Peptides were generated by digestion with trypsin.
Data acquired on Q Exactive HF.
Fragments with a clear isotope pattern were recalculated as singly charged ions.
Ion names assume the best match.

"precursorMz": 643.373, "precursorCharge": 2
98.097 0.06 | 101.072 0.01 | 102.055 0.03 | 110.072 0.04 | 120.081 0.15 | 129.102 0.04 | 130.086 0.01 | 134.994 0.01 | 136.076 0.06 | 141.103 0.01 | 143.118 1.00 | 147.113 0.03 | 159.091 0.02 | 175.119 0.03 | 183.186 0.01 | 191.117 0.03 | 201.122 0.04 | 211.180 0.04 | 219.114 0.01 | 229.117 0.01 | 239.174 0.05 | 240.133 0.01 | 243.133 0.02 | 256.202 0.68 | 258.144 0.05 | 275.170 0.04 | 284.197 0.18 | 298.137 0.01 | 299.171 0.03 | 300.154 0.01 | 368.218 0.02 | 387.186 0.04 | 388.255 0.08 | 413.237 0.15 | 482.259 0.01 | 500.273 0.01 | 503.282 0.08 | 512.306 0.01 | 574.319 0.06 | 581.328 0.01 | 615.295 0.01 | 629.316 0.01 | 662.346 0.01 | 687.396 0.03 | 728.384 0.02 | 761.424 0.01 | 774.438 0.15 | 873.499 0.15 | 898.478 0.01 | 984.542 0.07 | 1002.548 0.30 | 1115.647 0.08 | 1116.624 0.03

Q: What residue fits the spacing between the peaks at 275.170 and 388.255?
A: The spacing of 113.085 matches leucine or isoleucine (L/I), whose residue mass is 113.084.

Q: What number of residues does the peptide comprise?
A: Residues: 11.

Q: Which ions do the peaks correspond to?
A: 147.113 is y1 +K, 275.170 is y2 +Q, 388.255 is y3 +L, 503.282 is y4 +D, 574.319 is y5 +A, 687.396 is y6 +L, 774.438 is y7 +S, 873.499 is y8 +V, 1002.548 is y9 +E, 1115.647 is y10 +L, 284.197 is b2 +[Carbamidomethyl]-IL, 413.237 is b3 +E, 512.306 is b4 +V, 898.478 is b8, 129.102 is y1-H2O, 130.086 is y1-NH3, 258.144 is y2-NH3, 984.542 is y9-H2O, 581.328 is b5-H2O, 143.118 is a1, 256.202 is a2, 201.122 is int. SL, 229.117 is int. EV, 243.133 is int. LE, 300.154 is int. LAD, 387.186 is int. SLAD, 101.072 is immonium Q, 102.055 is immonium E

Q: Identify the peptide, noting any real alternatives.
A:
- [Carbamidomethyl]-ILEVSLADLQK: very likely